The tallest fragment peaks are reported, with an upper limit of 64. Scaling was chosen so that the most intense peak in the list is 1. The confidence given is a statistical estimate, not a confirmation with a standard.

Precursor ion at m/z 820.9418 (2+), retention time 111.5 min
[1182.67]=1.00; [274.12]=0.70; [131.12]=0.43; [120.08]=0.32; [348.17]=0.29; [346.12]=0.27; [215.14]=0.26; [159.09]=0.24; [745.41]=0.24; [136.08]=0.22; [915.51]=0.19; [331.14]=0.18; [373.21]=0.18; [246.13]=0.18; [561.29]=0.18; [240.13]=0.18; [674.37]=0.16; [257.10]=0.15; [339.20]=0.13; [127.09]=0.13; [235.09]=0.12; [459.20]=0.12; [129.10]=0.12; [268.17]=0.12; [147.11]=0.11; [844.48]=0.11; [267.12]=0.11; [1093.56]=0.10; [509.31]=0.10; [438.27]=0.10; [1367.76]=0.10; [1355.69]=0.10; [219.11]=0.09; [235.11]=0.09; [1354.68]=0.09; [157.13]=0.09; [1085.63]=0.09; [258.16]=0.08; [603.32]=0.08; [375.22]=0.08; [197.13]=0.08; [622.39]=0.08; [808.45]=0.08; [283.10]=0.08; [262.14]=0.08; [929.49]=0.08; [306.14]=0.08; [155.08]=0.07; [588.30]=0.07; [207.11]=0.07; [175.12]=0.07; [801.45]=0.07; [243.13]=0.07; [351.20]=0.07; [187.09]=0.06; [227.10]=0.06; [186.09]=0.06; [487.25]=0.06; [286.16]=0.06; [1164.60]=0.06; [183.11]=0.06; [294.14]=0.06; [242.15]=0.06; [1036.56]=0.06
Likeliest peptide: LC(+57.02)GQPGLAVALGELDK (90%)
Theoretical neutral mass: 1639.8603 Da | Source protein: Bifunctional glutamate/proline--tRNA ligase (eprs1, A0A8C4NRT5) | Residues: 88-103 | Taxon: Dicentrarchus labrax | Residues the ladder does not order: L1-C2, G6-L7, G12-E13
Marked peaks: 129.10: y1-H2O; 147.11: y1; 242.15: int(GLA); 246.13: a2; 262.14: y2; 268.17: int(PGL); 274.12: b2; 331.14: b3; 339.20: int(PGLA); 346.12: int(C(+57.02)GQ); 375.22: y3; 438.27: int(PGLAV); 459.20: b4; 509.31: int(PGLAVA); 561.29: y5; 674.37: y6; 745.41: y7; 844.48: y8; 915.51: y9; 1085.63: y11; 1182.67: y12; 1367.76: y14

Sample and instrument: The material is from Dicentrarchus labrax. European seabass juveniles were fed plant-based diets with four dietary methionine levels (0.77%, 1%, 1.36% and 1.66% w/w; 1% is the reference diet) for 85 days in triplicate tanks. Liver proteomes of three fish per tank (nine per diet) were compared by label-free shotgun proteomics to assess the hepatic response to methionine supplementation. The peptides result from digestion with trypsin. The experiment used Q Exactive as its mass spectrometer.